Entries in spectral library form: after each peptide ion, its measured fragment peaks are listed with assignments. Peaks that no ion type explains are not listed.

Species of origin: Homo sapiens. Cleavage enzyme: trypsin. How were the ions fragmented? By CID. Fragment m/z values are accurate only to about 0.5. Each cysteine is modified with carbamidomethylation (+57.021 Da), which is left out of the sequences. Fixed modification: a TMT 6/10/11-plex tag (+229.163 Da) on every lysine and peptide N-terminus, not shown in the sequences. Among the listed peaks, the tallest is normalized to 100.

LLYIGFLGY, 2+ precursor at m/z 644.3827
```text
(936.52 m/z, 100) [b6]
(1049.62 m/z, 49) [b7]
(635.34 m/z, 48) [precursor-H2O(2+)]
(937.47 m/z, 45) [b6+i]
(732.44 m/z, 32) [b4]
(789.43 m/z, 24) [b5]
(352.18 m/z, 23) [y3]
(1050.58 m/z, 23) [b7+i]
(619.38 m/z, 23) [b3]
(669.32 m/z, 19) [y6]
(1106.69 m/z, 18) [b8]
(239.12 m/z, 16) [y2]
(556.32 m/z, 13) [y5]
(832.45 m/z, 11) [y7]
(733.51 m/z, 11) [b4+i]
(1107.68 m/z, 10) [b8+i]
(670.33 m/z, 10) [y6+i]
(790.45 m/z, 9) [b5+i]
(456.31 m/z, 9) [b2]
(438.28 m/z, 8) [b2-H2O]
(620.41 m/z, 6) [b3+i]
(557.26 m/z, 5) [y5+i]
(908.59 m/z, 4) [a6]
(833.41 m/z, 4) [y7+i]
```
ID confidence: secure

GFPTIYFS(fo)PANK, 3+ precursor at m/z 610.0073
```text
(473.30 m/z, 100) [y2-NH3]
(329.78 m/z, 95) [y4(2+)]
(376.29 m/z, 85) [y1]
(632.45 m/z, 81) [b4]
(698.11 m/z, 80) [y10(2+)]
(745.34 m/z, 70) [b5]
(658.37 m/z, 67) [y4]
(528.25 m/z, 61) [b7(2+)]
(908.43 m/z, 55) [b6]
(726.77 m/z, 47) [b11(2+)]
(490.33 m/z, 42) [y2]
(773.49 m/z, 41) [y5]
(454.83 m/z, 40) [b6(2+)]
(1170.52 m/z, 36) [b8]
(1055.54 m/z, 36) [b7]
(474.13 m/z, 33) [y2-NH3+i]
(633.36 m/z, 30) [b4+i]
(1171.54 m/z, 29) [b8+i]
(774.51 m/z, 21) [y5+i]
(756.48 m/z, 20) [y5-NH3]
```
ID confidence: probable

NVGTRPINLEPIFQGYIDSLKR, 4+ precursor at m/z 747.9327
```text
(833.63 m/z, 100) [y12(2+)]
(1129.28 m/z, 96) [b18(2+)]
(366.88 m/z, 79) [y4(2+)]
(662.52 m/z, 72) [b10(2+)]
(728.64 m/z, 40) [y10(2+)]
(939.63 m/z, 37) [a7]
(767.63 m/z, 33) [b12(2+)]
(882.83 m/z, 25) [y21(3+)]
(711.23 m/z, 24) [b11(2+)]
(847.51 m/z, 16) [y5]
```
ID confidence: secure